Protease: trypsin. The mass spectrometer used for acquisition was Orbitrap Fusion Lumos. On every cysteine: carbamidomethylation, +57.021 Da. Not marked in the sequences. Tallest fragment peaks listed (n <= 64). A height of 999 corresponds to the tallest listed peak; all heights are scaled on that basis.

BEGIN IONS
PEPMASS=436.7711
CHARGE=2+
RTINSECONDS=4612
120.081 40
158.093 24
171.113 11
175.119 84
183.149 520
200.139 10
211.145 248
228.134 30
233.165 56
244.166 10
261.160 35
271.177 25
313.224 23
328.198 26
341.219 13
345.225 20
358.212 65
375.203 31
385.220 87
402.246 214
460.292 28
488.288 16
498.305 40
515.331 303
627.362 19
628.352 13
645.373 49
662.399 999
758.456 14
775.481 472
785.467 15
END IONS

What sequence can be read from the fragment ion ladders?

Since the precursor at m/z 436.7711 has charge 2+, its neutral mass is 871.528 Da.

Reading the y ions from the C-terminus, with water plus a proton (19.018) as the start:
y1 175.119: +156.101 = R
y3 345.225: +170.106 = perhaps A + V, or G + L/I (order unknown)
y4 402.246: +57.021 = G
y5 515.331: +113.085 = L/I
y6 662.399: +147.068 = F
y7 775.481: +113.082 = L/I
Intact peptide (MH+) less the final y ion: 97.05 = P

b fragments, read from the N-terminus, starting with one proton (1.007):
b2 211.145: +210.138 = perhaps L/I + P (order unknown)
b3 358.212: +147.067 = F

From these steps alone: PLFLG<gap 170.106>R. Any L could be I.

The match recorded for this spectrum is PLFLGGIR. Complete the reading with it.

Gap 170.106 -> GI (170.106)
Whole peptide: calculated 871.528 Da, measured 871.528.

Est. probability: 99%
Fragment matches: y6 (662.399), a2 (183.149), y7 (775.481), y5 (515.331), b2 (211.145), y4 (402.246), y4-NH3 (385.220), y1 (175.119), b3 (358.212), int(LF-CO) (233.165), y6-NH3 (645.373), y5-NH3 (498.305), Imm-F (120.081), int(LF) (261.160), int(FLGG) (375.203), int(LGG) (228.134), y3-NH3 (328.198), y2-NH3 (271.177), y1-NH3 (158.093), y3 (345.225), y7-NH3 (758.456), int(LGGI) (341.219), int(LG) (171.113)